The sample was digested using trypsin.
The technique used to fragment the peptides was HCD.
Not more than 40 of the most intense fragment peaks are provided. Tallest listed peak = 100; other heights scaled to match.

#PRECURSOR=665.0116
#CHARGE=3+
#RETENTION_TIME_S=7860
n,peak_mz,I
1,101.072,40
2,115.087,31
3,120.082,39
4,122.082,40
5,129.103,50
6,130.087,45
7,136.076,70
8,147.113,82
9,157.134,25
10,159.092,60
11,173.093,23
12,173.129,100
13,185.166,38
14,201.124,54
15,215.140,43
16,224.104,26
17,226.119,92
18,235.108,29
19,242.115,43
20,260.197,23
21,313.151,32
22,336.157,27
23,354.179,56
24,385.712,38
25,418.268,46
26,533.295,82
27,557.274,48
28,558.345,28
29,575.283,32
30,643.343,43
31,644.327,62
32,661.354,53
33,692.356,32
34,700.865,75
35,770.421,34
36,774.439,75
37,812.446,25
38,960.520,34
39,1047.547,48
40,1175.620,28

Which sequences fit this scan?
GTTAYVPQQSWIQN(+0.98)GTIK
Reliability: near certain, 99%

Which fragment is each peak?
101.07 → imm(Q)
129.10 → y1-18
130.09 → y1-17
136.08 → imm(Y)
147.11 → y1
159.09 → imm(W)
173.09 → int(TA)
201.12 → y4-17^2
215.14 → int(TI)
226.12 → int(PQ)
235.11 → int(AY)
242.12 → b3-18
260.20 → y2
313.15 → b4-18
336.16 → int(TAY)
354.18 → int(PQQ)
418.27 → y4
533.30 → y5
575.28 → b6-18
643.34 → y6-18
644.33 → y6-17
661.35 → y6
692.36 → y12-17^2
700.87 → y12^2
774.44 → y7
960.52 → y8
1047.55 → y9
1175.62 → y10

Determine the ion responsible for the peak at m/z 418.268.
That peak, m/z 418.268, is y4: the last 4 residues (GTIK), charge 1+.

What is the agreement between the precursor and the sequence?
The theoretical m/z is 665.0057, which gives an error of +8.9 ppm.

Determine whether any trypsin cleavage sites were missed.
Missed cleavages: none.

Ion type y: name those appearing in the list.
y1, y2, y4, y5, y6, y7, y8, y9, y10 and y12.